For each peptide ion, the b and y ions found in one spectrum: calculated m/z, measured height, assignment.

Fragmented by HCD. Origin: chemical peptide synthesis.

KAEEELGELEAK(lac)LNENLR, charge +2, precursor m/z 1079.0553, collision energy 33
• 1457.759 / 100 [y12]
• 1029.569 / 63 [y8]
• 1271.695 / 60 [y10]
• 1158.611 / 49 [y9]
• 1570.844 / 43 [y13]
• 758.416 / 37 [y6]
• 700.351 / 37 [b6]
• 645.331 / 30 [y5]
• 958.532 / 29 [y7]
• 175.119 / 29 [y1]
• 1400.738 / 23 [y11]
• 587.267 / 21 [b5]
• 886.415 / 18 [b8]
• 1699.886 / 18 [y14]
• 329.182 / 16 [b3]
• 402.246 / 13 [y3]
• 999.499 / 13 [b9]
• 458.225 / 12 [b4]
• 1828.929 / 11 [y15]
• 200.139 / 11 [b2]
• 531.289 / 10 [y4]
• 1128.542 / 9 [b10]
• 500.253 / 9 [b9++]
• 1399.695 / 8 [b12]
• 757.373 / 7 [b7]
• 288.203 / 6 [y2]
• 1512.779 / 6 [b13]
• 1199.579 / 4 [b11]

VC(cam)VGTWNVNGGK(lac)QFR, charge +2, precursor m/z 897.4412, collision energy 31
• 175.119 / 100 [y1]
• 878.448 / 63 [y7]
• 1091.559 / 51 [y9]
• 764.405 / 37 [y6]
• 1435.708 / 35 [y12]
• 1277.639 / 33 [y10]
• 639.323 / 26 [y10++]
• 1534.776 / 18 [y13]
• 416.196 / 17 [b4]
• 322.187 / 14 [y2]
• 977.516 / 13 [y8]
• 450.246 / 11 [y3]
• 260.106 / 11 [b2]
• 703.323 / 10 [b6]
• 1472.695 / 7 [b13]
• 1087.499 / 4 [b10]
• 359.175 / 4 [b3]
• 847.907 / 3 [y14++]
• 1378.686 / 3 [y11]
• 517.244 / 2 [b5]
• 650.362 / 2 [y4]
• 817.366 / 1 [b7]
• 736.851 / 1 [b13++]

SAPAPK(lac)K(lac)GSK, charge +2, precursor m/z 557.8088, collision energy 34
• 788.451 / 100 [y6]
• 478.774 / 58 [y8++]
• 394.729 / 50 [y6++]
• 956.541 / 23 [y8]
• 859.488 / 20 [y7]
• 491.282 / 10 [y4]
• 159.076 / 7 [b2]
• 430.248 / 7 [y7++]
• 256.129 / 6 [b3]
• 691.398 / 5 [y5]
• 291.166 / 3 [y3]
• 147.113 / 2 [y1]
• 327.166 / 2 [b4]
• 234.145 / 2 [y2]
• 514.293 / 1 [y9++]
• 624.335 / 1 [b6]

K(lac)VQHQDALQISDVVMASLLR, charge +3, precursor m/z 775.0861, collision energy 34
• 1090.593 / 100 [y10]
• 879.432 / 86 [b7]
• 789.465 / 78 [y7]
• 992.516 / 75 [b8]
• 690.397 / 63 [y6]
• 1120.575 / 47 [b9]
• 175.119 / 46 [y1]
• 1003.560 / 40 [y9]
• 560.791 / 39 [b9++]
• 559.356 / 37 [y5]
• 440.220 / 34 [b7++]
• 1203.677 / 33 [y11]
• 888.534 / 28 [y8]
• 404.701 / 25 [b6++]
• 488.319 / 23 [y4]
• 808.395 / 21 [b6]
• 496.762 / 19 [b8++]
• 288.203 / 7 [y2]
• 617.333 / 7 [b10++]
• 1233.659 / 7 [b10]
• 1331.735 / 7 [y12]
• 300.192 / 6 [b2]
• 401.287 / 6 [y3]
• 1018.528 / 6 [b18++]
• 1435.718 / 4 [b12]
• 718.362 / 4 [b12++]
• 428.250 / 3 [b3]
• 565.309 / 3 [b4]